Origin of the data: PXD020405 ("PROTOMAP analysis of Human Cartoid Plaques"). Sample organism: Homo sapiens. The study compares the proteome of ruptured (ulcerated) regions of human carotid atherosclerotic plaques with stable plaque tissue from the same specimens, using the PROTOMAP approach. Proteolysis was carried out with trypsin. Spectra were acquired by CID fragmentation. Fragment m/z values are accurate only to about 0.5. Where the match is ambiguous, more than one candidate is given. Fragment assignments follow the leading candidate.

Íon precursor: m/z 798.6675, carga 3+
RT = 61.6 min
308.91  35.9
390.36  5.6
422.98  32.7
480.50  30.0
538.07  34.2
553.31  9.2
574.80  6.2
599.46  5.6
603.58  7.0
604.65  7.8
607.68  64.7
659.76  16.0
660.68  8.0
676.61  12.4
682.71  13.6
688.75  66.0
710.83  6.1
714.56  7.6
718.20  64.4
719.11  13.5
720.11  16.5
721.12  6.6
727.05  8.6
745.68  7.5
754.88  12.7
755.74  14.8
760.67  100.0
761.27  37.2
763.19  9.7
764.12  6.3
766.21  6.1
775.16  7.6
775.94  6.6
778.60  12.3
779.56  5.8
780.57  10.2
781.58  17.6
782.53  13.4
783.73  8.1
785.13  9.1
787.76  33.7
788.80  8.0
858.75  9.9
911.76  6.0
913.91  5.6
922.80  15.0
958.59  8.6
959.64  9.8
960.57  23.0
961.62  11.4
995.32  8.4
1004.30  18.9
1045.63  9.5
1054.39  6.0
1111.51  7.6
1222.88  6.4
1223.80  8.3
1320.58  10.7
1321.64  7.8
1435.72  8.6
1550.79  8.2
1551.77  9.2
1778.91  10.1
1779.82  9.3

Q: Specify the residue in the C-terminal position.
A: Arginine, i.e. R.

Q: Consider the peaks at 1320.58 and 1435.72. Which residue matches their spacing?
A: Peak-to-peak difference 115.14; matches aspartate (D), residue mass 115.03.

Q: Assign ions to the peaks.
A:
y_5^2: 308.91
y_8: 959.64
y_9^2: 538.07
y_13^2: 775.16
y_16^3: 607.68
y_18^3: 688.75
y_19^3: 727.05
y_20^3: 760.67
b_9: 960.57
b_11^2: 603.58
b_12: 1320.58
b_13: 1435.72
b_19^2: 1054.39
y_5-17: 599.46
y_7^2 or b_8^2: 422.98
y_8^2 or b_9^2: 480.50
b_13^2 or y_12^2: 718.20
b_9 M+1: 961.62
b_12 M+1: 1321.64

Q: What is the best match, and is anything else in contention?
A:
1. DTDQDGRGDAC(+71.04)DDDIDGDRIR, 0.85

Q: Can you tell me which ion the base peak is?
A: You are looking at y_20^3 at m/z 760.67, which corresponds to the last 20 residues (TDQDGRGDACDDDIDGDRIR), charge 3+.

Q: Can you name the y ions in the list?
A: y5, y8, y9, y13, y16, y18, y19 and y20.

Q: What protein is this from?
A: Cartilage oligomeric matrix protein (COMP, P49747), residues 361 to 381.